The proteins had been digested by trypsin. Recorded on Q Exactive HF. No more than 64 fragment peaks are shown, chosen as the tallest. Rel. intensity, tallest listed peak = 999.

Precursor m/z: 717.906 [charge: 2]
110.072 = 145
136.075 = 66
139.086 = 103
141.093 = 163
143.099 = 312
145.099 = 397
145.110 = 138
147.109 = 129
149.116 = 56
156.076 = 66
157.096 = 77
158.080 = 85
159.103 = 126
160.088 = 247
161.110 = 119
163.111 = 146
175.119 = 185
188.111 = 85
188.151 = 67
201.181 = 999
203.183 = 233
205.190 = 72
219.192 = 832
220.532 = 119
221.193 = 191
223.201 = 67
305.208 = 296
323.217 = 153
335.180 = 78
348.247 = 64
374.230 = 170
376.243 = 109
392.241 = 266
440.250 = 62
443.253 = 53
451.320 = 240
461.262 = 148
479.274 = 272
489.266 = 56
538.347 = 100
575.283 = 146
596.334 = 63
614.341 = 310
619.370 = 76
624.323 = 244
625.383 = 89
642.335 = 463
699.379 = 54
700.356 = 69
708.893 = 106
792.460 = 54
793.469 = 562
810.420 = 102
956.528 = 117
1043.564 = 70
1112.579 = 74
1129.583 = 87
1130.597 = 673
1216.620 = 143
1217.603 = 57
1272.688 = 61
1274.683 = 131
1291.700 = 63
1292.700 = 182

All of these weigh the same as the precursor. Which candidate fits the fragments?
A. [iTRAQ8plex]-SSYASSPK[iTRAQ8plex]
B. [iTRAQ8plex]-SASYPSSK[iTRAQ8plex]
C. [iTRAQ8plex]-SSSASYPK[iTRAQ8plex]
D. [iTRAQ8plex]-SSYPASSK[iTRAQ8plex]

D
Matched fragment ions of the b and y series: 7 for A, 7 for B, 5 for C and 10 for D.

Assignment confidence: almost certain, 99%
Peak annotations:
136.075  Imm-Y
392.241  b1
451.320  y1
461.262  b2-H2O
479.274  b2
538.347  y2
614.341  a3
624.323  b3-H2O
625.383  y3
642.335  b3
708.893  precursor-H2O²⁺
793.469  y5
810.420  b5
956.528  y6
1043.564  y7